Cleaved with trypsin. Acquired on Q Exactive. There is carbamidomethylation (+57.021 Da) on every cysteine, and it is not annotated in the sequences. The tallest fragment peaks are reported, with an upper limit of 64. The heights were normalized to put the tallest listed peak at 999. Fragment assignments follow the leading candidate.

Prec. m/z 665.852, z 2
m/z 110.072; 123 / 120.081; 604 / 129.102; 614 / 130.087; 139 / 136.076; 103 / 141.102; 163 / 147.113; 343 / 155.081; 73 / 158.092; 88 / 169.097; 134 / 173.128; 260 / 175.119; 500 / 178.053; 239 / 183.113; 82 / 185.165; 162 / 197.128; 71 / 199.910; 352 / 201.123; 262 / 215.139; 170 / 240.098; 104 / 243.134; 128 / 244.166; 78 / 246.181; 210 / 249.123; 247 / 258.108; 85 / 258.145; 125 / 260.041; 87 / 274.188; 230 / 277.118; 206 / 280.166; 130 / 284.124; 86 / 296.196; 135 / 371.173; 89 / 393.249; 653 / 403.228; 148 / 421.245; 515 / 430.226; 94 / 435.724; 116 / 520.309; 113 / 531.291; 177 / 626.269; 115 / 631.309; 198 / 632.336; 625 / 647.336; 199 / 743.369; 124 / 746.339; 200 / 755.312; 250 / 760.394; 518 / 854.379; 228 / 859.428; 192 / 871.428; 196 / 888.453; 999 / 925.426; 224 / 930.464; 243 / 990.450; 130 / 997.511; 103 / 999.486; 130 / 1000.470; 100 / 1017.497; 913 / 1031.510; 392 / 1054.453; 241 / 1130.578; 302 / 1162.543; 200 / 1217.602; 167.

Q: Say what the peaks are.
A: 175.12 (y1 +R) | 274.19 (y2 +V) | 403.23 (y3 +E) | 531.29 (y4 +Q) | 632.34 (y5 +T) | 760.39 (y6 +Q) | 888.45 (y7 +Q) | 1017.50 (y8 +E) | 1130.58 (y9 +L) | 1217.60 (y10 +S) | 201.12 (b2 +LS) | 158.09 (y1-NH3) | 743.37 (y6-NH3) | 871.43 (y7-NH3) | 435.72 (y7-H2O++) | 999.49 (y8-H2O) | 1000.47 (y8-NH3) | 183.11 (b2-H2O) | 296.20 (b3-H2O) | 173.13 (a2)

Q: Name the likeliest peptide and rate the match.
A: LSLEQQTQEVR
Reliability: 99%
Not ruled out: none

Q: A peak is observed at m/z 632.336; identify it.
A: mz=632.336; ion=y5; description=the last 5 residues (TQEVR), charge 1+

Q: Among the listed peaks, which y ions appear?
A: y1, y2, y3, y4, y5, y6, y7, y8, y9 and y10.